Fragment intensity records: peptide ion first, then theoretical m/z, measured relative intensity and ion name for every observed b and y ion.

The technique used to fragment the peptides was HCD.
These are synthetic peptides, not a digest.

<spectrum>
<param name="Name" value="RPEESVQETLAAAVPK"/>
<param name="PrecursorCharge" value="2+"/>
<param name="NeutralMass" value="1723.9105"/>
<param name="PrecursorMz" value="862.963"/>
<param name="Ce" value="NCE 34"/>
<peak_mz>147.113 244.166 254.161 343.234 383.204 414.271 478.228 485.308 512.246 528.751 585.293 620.812 656.331 691.849 698.347 826.405 955.448 1056.496 1240.617 1311.654 1382.691 1481.759</peak_mz>
<intensity>166 1000 43 101 19 27 45 14 25 351 237 409 114 36 71 99 143 210 84 78 419 526</intensity>
<assignment>"y1" "y2" "b2" "y3" "b3" "y4" "b8(2+)" "y5" "b4" "b9(2+)" "b10(2+)" "b11(2+)" "b12(2+)" "b13(2+)" "b6" "b7" "b8" "b9" "b11" "b12" "b13" "b14"</assignment>
</spectrum>

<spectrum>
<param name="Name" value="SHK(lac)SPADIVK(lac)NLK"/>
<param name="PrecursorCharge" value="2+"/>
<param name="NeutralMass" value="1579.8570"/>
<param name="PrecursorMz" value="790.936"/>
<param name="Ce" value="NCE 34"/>
<peak_mz>147.113 225.098 260.197 374.240 425.214 512.246 574.356 609.299 673.424 786.508 795.363 901.535 908.447 1007.516 1069.625 1156.657 1356.773</peak_mz>
<intensity>396 1000 70 97 496 234 193 114 91 88 85 77 85 115 432 343 243</intensity>
<assignment>"y1" "b2" "y2" "y3" "b3" "b4" "y4" "b5" "y5" "y6" "b7" "y7" "b8" "b9" "y9" "y10" "y11"</assignment>
</spectrum>

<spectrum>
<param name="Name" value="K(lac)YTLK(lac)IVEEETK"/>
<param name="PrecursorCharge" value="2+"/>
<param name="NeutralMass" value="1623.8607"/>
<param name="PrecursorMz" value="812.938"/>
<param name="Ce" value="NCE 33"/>
<peak_mz>147.113 248.160 364.187 465.234 506.246 635.288 734.357 847.441 1047.557 1261.689</peak_mz>
<intensity>1000 224 458 488 126 195 105 258 83 104</intensity>
<assignment>"y1" "y2" "b2" "b3" "y4" "y5" "y6" "y7" "y8" "y10"</assignment>
</spectrum>

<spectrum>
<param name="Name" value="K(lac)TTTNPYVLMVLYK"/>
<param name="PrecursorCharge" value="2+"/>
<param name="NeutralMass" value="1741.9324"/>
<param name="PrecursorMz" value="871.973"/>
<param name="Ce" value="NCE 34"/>
<peak_mz>147.113 302.171 310.176 403.219 423.260 504.266 522.329 563.322 653.369 717.389 766.453 865.522 977.494 1028.585 1125.638 1239.681 1340.728 1441.776 1542.824</peak_mz>
<intensity>183 472 272 278 282 33 240 78 159 65 293 130 150 125 1000 258 147 204 86</intensity>
<assignment>"y1" "b2" "y2" "b3" "y3" "b4" "y4" "y9(2+)" "y5" "b12(2+)" "y6" "y7" "b8" "y8" "y9" "y10" "y11" "y12" "y13"</assignment>
</spectrum>

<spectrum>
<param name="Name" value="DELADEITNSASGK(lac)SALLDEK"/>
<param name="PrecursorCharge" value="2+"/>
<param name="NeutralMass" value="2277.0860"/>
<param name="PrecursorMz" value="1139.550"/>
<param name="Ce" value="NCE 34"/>
<peak_mz>147.113 245.077 276.155 358.161 391.182 429.198 504.266 544.225 617.350 673.268 688.388 775.420 1032.557 1066.498 1119.589 1190.626 1277.658 1391.701 1492.749</peak_mz>
<intensity>433 1000 261 620 354 460 382 136 411 305 284 675 193 168 486 217 408 273 763</intensity>
<assignment>"y1" "b2" "y2" "b3" "y3" "b4" "y4" "b5" "y5" "b6" "y6" "y7" "y9" "b20(2+)" "y10" "y11" "y12" "y13" "y14"</assignment>
</spectrum>

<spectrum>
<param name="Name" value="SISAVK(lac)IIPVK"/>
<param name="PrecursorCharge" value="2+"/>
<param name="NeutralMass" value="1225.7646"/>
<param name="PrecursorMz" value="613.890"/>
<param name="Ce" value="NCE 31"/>
<peak_mz>147.113 201.123 246.181 288.155 343.234 386.234 456.318 458.261 513.832 540.837 570.374 658.377 769.518 771.461 884.545 1026.656 1080.666</peak_mz>
<intensity>437 35 7 103 8 103 1000 913 7 9 6 31 412 243 2 469 52</intensity>
<assignment>"y1" "b2" "y2" "b3" "y3" "b7(2+)" "y4" "b5" "y9(2+)" "b10(2+)" "y10(2+)" "b6" "y6" "b7" "b8" "y9" "b10"</assignment>
</spectrum>